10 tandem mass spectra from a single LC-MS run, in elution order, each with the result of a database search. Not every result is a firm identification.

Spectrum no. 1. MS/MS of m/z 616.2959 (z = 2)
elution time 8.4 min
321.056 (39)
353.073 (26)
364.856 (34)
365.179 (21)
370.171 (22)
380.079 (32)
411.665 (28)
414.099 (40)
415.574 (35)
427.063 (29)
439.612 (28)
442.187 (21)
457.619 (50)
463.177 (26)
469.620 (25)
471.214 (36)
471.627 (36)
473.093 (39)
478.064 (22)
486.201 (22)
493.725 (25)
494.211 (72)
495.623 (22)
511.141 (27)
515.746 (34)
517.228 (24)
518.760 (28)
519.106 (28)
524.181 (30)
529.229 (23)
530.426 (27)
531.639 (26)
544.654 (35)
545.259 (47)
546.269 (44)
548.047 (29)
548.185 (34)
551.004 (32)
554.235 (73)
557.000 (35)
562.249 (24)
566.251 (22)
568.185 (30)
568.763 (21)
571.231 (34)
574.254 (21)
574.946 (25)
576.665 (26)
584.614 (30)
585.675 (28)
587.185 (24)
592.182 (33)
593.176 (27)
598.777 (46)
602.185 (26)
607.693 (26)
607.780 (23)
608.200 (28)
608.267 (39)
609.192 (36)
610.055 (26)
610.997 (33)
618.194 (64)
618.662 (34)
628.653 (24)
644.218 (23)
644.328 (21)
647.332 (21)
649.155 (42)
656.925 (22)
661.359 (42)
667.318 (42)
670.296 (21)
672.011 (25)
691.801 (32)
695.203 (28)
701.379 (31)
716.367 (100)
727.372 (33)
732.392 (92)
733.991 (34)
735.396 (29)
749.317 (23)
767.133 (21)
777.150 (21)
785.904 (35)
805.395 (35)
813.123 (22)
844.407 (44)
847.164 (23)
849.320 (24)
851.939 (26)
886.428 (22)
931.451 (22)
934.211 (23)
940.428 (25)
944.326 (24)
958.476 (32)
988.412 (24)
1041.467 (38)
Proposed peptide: unidentified

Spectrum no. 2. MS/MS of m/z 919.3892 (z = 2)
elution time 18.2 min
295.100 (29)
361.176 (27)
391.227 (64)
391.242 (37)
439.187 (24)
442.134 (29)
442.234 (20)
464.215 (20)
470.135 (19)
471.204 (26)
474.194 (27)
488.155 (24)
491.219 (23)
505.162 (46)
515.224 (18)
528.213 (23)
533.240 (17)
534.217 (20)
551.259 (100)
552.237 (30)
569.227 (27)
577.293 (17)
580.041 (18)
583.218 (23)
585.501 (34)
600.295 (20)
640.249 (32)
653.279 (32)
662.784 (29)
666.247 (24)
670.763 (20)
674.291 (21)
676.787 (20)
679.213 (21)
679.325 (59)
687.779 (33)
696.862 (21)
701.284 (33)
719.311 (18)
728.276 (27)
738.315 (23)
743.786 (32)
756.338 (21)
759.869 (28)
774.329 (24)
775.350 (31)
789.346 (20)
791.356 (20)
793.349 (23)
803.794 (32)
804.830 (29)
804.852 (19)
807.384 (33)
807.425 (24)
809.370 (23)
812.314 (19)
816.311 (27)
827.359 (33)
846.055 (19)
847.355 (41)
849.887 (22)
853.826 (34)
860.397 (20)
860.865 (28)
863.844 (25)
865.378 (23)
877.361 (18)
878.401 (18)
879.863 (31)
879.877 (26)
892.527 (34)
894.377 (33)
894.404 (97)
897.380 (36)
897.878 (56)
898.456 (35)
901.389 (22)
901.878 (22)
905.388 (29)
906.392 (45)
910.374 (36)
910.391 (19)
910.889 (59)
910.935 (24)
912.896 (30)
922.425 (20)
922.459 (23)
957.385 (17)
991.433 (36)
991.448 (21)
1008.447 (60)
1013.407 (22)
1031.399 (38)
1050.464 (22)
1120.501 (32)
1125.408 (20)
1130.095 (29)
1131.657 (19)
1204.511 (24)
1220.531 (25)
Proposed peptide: GEGTC[Carbamidomethyl]ITQ[Ammonia-loss]NSQQC[Carbamidomethyl]MLK 0.40; else GEGTC[Carbamidomethyl]ITQN[Ammonia-loss]SQQC[Carbamidomethyl]MLK 0.35
Too few site-determining ions to place the modification firmly.
Fragment assignments (top candidate):
y3+ 391.242
b5+ 505.162
y4+ 551.259
y5+ 679.325
b7-H2O+ 701.284
b7+ 719.311
y12-H2O++ 738.315
y13-NH3++ 789.346
y6+ 807.384
b8-H2O+ 812.314
y7+ 894.404
precursor-H2O++ 910.391
precursor-NH3++ 910.889
y8-NH3+ 991.433
y8+ 1008.447
b10-H2O+ 1013.407
b10+ 1031.399
y10+ 1220.531

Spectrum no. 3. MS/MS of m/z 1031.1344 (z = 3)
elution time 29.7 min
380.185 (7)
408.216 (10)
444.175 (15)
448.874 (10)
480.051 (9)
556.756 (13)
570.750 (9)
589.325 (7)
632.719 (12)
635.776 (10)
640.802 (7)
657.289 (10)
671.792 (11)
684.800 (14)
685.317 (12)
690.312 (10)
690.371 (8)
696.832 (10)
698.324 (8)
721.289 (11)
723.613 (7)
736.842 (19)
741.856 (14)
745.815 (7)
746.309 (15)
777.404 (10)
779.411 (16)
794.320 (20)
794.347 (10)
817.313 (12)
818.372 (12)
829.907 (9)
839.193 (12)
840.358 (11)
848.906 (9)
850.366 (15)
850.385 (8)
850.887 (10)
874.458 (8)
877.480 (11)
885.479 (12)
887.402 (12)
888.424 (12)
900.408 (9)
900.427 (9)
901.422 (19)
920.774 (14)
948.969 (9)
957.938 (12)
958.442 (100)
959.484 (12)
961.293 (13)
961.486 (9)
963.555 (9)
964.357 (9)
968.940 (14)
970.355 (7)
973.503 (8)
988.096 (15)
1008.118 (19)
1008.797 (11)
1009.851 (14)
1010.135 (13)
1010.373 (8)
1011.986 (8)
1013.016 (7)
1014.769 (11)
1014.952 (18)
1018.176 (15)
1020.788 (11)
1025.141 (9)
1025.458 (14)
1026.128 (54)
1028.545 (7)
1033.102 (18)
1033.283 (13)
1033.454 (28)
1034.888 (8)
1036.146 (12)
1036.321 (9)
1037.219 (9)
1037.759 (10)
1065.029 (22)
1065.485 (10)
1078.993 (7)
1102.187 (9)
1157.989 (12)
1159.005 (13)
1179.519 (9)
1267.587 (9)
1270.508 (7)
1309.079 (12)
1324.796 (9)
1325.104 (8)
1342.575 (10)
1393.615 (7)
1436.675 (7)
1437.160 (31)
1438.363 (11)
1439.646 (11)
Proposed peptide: AM[Oxidation]PQNYQDSLGHEVIVNNQC[Carbamidomethyl]STNSLQK 0.90
Modified residues: oxidation on M2 and carbamidomethylation on C20
Formula: C127H203N39O47S2
Intensity explained: 22%
Fragment assignments:
y5+ 589.325
b6-CH4SO+ 657.289
y6+ 690.371
y12++ 696.832
b6+ 721.289
y7+ 777.404
b15++ 850.385
b15++ 13C 850.887
y25+++ 958.442
y18-H2O++ 1011.986
precursor-H2O+++ 1025.141
precursor-NH3+++ 1025.458
y9+ 1065.485
b20++ 1157.989
y10+ 1179.519
y22++ 1267.587
y25++ 1437.160

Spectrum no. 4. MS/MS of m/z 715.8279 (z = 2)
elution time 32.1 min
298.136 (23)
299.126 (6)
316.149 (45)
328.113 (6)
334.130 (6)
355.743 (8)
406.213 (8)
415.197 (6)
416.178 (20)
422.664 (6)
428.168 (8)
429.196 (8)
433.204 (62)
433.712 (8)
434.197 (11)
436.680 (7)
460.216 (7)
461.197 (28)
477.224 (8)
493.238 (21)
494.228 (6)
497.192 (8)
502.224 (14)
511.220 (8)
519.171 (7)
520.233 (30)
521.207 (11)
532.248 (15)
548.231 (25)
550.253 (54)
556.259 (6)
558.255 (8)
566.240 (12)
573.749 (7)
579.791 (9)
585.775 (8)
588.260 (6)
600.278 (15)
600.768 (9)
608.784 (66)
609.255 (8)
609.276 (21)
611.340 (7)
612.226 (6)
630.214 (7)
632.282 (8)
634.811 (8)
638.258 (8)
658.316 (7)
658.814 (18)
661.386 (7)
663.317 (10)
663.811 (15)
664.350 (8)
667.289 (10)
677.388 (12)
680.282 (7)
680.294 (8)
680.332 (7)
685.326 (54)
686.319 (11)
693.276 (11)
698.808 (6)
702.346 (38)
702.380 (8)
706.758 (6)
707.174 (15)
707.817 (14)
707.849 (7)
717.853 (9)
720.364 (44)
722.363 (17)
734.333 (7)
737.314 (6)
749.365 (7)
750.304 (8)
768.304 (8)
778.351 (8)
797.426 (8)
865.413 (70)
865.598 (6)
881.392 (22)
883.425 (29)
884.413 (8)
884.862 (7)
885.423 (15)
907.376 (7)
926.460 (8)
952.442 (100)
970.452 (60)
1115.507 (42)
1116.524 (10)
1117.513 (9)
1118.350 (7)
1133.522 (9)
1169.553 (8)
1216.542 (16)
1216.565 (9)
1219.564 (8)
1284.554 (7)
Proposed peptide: DVTYS[Dehydrated]YGLGSC[Carbamidomethyl]VK 0.55
Fragment assignments:
b3-H2O+ 298.136
b3+ 316.149
y3+ 406.213
y8-H2O++ 433.204
y8-NH3++ 433.712
b4-H2O+ 461.197
y4+ 493.238
a5+ 520.233
y5-H2O+ 532.248
b5+ 548.231
y5+ 550.253
y10++ 558.255
y11-NH3++ 600.278
y11++ 608.784
y12++ 658.316
b6-H2O+ 693.276
y7-H2O+ 702.346
y7+ 720.364
b7-H2O+ 750.304
b7+ 768.304
y8-H2O+ 865.413
b8+ 881.392
y8+ 883.425
y9+ 952.442
y10+ 1115.507
y11+ 1216.565
b12+ 1284.554

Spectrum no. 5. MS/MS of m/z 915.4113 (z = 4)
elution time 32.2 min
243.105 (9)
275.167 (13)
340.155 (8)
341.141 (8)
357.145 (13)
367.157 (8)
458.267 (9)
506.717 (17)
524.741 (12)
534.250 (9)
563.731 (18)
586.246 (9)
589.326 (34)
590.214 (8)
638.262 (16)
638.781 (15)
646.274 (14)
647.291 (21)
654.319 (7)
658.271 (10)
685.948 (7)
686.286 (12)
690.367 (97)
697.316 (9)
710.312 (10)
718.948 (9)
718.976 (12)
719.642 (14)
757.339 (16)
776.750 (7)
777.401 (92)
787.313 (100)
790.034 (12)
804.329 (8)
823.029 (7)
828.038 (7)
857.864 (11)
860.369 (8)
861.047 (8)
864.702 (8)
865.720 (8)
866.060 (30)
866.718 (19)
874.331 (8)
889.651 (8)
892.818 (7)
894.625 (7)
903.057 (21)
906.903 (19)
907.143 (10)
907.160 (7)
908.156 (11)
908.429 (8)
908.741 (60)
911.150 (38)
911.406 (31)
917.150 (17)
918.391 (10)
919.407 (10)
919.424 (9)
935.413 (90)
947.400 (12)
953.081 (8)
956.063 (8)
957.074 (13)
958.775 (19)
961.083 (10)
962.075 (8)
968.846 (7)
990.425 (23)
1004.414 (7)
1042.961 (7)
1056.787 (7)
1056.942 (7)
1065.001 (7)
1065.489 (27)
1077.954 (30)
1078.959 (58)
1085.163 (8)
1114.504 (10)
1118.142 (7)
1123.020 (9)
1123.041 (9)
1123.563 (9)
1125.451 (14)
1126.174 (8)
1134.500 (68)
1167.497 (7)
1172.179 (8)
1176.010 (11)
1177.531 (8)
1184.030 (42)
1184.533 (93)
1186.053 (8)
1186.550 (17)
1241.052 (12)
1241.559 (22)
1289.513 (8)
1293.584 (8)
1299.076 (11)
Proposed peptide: C[Carbamidomethyl]IHSSAM[Oxidation]PQN[Ammonia-loss]YQDSLGHEVIVNNQC[Carbamidomethyl]STNSLQK 0.15; else C[Carbamidomethyl]IHSSAM[Oxidation]PQ[Ammonia-loss]NYQDSLGHEVIVNNQC[Carbamidomethyl]STNSLQK 0.10
Too few site-determining ions to place the modification firmly.
Fragment assignments (top candidate):
y2+ 275.167
y4-NH3+ 458.267
y9-NH3++ 524.741
y5+ 589.326
b6-H2O+ 638.262
y11-NH3++ 638.781
y11++ 647.291
y6+ 690.367
y7+ 777.401
precursor-NH3++++ 911.150
precursor-NH3++++ 13C 911.406
y8-H2O+ 919.424
b26+++ 990.425
y9+ 1065.489
b10+ 1125.451
y21-NH3++ 1177.531
y21++ 1186.053
y21++ 13C 1186.550
y11+ 1293.584

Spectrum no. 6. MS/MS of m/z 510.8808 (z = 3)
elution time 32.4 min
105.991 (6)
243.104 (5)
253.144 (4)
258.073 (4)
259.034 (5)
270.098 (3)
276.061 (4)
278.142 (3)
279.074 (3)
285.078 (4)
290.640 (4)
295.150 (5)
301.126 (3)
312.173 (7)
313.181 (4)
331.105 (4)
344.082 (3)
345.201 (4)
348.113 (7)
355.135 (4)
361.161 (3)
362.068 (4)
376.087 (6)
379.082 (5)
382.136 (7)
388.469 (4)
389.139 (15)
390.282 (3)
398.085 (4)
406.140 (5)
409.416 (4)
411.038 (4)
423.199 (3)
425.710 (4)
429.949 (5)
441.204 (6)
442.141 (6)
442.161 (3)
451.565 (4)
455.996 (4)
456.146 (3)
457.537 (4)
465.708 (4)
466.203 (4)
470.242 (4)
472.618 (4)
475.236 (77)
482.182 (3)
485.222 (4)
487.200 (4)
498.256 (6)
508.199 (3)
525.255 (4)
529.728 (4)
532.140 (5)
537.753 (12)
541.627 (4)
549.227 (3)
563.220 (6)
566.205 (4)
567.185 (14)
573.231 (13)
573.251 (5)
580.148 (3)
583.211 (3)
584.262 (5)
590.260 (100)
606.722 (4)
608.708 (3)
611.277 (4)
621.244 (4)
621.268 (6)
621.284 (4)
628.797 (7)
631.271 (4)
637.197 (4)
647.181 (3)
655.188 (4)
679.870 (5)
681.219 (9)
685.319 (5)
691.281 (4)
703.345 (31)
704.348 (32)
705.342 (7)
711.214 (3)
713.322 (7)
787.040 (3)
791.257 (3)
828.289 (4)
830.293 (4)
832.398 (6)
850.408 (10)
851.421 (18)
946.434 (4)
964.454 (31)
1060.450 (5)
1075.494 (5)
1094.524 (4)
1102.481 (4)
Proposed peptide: N[Deamidated]C[Carbamidomethyl]YQNFLDYHR 0.99
Modified residues: deamidation on N1 and carbamidomethylation on C2
Formula: C67H91N19O21S
Intensity explained: 47%
Fragment assignments:
internal QN 243.104
b2-NH3+ 259.034
b2+ 276.061
y2-NH3+ 295.150
internal YH 301.126
y2+ 312.173
y6++ 425.710
y3+ 475.236
y8-H2O++ 537.753
b4+ 567.185
y4-NH3+ 573.231
y4+ 590.260
b5+ 681.219
y5+ 703.345
b6+ 828.289
y6-H2O+ 832.398
y6+ 850.408
y7-H2O+ 946.434
y7+ 964.454
y8-NH3+ 1075.494

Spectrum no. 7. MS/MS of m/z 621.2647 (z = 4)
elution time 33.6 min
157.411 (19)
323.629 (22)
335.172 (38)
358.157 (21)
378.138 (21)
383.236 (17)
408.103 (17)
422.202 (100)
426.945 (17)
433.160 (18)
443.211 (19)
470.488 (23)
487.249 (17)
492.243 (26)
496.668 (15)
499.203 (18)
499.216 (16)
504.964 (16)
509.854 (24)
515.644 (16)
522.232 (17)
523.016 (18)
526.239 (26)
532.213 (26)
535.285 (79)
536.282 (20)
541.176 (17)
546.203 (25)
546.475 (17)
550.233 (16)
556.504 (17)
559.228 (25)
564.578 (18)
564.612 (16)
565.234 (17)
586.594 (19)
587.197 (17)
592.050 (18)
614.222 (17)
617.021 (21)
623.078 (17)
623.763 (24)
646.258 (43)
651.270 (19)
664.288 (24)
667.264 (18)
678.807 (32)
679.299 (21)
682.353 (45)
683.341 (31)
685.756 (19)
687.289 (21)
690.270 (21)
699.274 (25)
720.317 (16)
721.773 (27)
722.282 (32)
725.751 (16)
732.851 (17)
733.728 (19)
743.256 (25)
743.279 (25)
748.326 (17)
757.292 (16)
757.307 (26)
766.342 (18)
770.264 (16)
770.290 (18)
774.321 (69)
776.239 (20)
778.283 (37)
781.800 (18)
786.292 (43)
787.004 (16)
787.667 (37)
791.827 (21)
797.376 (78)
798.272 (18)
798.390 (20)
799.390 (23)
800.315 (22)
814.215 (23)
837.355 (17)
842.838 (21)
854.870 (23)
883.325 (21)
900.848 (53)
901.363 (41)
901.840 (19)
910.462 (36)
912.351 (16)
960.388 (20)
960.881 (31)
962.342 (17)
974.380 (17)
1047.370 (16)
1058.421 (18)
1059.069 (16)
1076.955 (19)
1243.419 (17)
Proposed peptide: SDKGEEQC[Carbamidomethyl]QDHQELDFISGMK selected as M+1 0.85
Modified residues: carbamidomethylation on C8
Formula: C101H157N29O40S2
Intensity explained: 28%
Fragment assignments:
b6++ 323.629
y3+ 335.172
internal ELD 358.157
y4+ 422.202
b5-H2O+ 499.216
y5+ 535.285
internal C[Carbamidomethyl]QDH 541.176
b6+ 646.258
y6+ 682.353
b17+++ 687.289
b12++ 721.773
b7-NH3+ 757.292
b7+ 774.321
b13++ 786.292
y7+ 797.376
b14++ 842.838
y8+ 910.462

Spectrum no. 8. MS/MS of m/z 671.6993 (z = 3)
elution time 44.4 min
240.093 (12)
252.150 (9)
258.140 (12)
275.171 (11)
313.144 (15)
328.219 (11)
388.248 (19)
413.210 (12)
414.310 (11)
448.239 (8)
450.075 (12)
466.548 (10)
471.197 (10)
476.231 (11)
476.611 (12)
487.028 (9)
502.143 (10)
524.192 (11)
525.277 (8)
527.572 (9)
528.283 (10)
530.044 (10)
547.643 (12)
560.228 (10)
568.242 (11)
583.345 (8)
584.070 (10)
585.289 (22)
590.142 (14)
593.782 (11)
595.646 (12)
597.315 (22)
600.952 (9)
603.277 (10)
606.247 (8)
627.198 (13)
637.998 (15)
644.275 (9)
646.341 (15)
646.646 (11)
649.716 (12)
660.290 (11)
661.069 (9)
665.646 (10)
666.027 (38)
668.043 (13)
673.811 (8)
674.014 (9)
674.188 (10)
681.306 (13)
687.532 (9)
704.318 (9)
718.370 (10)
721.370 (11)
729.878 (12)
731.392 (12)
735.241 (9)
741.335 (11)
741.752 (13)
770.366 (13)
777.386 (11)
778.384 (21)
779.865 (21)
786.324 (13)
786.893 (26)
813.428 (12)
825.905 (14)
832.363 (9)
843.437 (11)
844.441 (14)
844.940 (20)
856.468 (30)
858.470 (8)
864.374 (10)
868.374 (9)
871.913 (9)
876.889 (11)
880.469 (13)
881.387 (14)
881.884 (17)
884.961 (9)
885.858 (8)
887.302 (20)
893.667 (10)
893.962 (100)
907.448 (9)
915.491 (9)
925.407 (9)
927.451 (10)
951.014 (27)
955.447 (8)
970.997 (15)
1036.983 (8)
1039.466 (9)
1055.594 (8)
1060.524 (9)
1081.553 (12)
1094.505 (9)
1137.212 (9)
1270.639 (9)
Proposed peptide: LITINQQW[Dioxidation]KPIEELQK 0.90
Modified residues: dioxidation on W8
Formula: C91H149N23O28
Intensity explained: 26%
Fragment assignments:
y2-NH3+ 258.140
y2+ 275.171
b3+ 328.219
y3+ 388.248
y5+ 646.341
precursor-NH3+++ 666.027
y11-NH3++ 721.370
y11++ 729.878
y12-NH3++ 778.384
y12++ 786.893
b13++ 813.428
y13++ 843.437
y7+ 856.468
y14-H2O++ 884.961
y14++ 893.962

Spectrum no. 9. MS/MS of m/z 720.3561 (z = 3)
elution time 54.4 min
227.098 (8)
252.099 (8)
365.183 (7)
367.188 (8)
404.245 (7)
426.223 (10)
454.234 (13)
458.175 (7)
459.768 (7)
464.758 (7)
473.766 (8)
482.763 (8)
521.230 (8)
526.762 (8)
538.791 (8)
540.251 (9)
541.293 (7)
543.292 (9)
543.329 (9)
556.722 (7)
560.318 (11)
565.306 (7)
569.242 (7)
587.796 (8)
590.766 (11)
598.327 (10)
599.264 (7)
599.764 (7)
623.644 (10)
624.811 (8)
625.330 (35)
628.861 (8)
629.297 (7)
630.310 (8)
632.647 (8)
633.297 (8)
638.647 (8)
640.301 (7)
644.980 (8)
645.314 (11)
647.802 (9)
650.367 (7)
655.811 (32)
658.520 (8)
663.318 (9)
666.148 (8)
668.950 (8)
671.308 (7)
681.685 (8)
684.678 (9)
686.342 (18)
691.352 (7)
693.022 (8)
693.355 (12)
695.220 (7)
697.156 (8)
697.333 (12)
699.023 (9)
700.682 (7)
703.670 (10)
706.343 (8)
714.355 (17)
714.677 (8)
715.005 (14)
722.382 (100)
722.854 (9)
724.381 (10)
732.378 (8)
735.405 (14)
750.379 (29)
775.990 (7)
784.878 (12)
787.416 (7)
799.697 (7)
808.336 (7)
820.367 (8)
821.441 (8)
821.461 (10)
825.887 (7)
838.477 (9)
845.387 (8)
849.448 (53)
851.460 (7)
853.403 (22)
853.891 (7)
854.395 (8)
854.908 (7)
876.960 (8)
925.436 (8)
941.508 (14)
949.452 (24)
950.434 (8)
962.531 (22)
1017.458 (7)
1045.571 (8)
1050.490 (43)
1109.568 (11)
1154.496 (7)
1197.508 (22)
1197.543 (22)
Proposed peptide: NLHNITGVLM[Oxidation]TDS[Dehydrated]DFVSAVK 0.15; else NLHNITGVLM[Oxidation]TDSD[Dehydrated]FVSAVK 0.15; else NLHNITGVLM[Oxidation]TD[Dehydrated]SDFVSAVK 0.05
Too few site-determining ions to place the modification firmly.
Fragment assignments (top candidate):
y4+ 404.245
y11++ 599.264
y11++ 13C 599.764
y12++ 655.811
b12++ 663.318
b6+ 693.355
precursor-CH4SO+++ 699.023
precursor-H2O+++ 714.355
precursor-NH3+++ 714.677
precursor-NH3+++ 13C 715.005
a7+ 722.382
b7-H2O+ 732.378
b7+ 750.379
b15-NH3++ 820.367
b8+ 849.448
y9+ 949.452
b9+ 962.531
b10-CH4SO+ 1045.571
y10+ 1050.490
b10+ 1109.568
y11+ 1197.543

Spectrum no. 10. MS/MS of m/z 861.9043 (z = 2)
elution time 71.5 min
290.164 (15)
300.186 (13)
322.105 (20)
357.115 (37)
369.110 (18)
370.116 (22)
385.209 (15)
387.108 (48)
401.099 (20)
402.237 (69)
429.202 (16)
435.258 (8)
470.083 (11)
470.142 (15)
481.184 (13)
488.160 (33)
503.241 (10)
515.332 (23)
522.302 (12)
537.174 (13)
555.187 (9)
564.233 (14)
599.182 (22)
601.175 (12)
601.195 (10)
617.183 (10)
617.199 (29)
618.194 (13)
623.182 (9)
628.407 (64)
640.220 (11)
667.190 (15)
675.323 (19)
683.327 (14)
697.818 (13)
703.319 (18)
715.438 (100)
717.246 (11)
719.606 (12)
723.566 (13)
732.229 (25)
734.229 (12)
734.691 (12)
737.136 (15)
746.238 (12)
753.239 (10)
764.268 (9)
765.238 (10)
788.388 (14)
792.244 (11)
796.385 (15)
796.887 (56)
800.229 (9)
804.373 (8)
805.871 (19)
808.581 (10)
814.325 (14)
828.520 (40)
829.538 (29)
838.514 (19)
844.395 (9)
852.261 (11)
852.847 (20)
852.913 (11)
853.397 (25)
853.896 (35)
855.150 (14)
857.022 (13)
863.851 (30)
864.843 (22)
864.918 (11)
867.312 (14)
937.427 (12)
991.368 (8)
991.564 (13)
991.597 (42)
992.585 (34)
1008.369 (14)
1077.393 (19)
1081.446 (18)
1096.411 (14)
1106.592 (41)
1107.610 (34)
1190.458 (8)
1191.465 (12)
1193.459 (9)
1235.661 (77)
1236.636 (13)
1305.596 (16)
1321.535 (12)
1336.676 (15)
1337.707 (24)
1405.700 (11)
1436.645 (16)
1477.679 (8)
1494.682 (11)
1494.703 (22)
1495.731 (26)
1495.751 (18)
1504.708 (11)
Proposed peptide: M[Oxidation]PC[Carbamidomethyl]T[Dehydrated]EDYLSLILNR 0.70
Fragment assignments:
y3-NH3+ 385.209
b3-H2O+ 387.108
y3+ 402.237
b4-H2O+ 470.142
b4+ 488.160
y4+ 515.332
b5-H2O+ 599.182
b5+ 617.199
y5+ 628.407
y6+ 715.438
b6+ 732.229
y13++ 788.388
y7+ 828.520
precursor-H2O++ 852.913
precursor-NH3++ 853.397
precursor-NH3++ 13C 853.896
y8+ 991.597
b8+ 1008.369
b9-H2O+ 1077.393
y9+ 1106.592
b10-H2O+ 1190.458
y10+ 1235.661

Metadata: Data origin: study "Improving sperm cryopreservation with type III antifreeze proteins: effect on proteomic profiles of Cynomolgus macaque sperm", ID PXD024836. Sample details: organism: Macaca fascicularis; material: sperm. The digest was prepared with trypsin. The spectra were recorded on timsTOF Pro.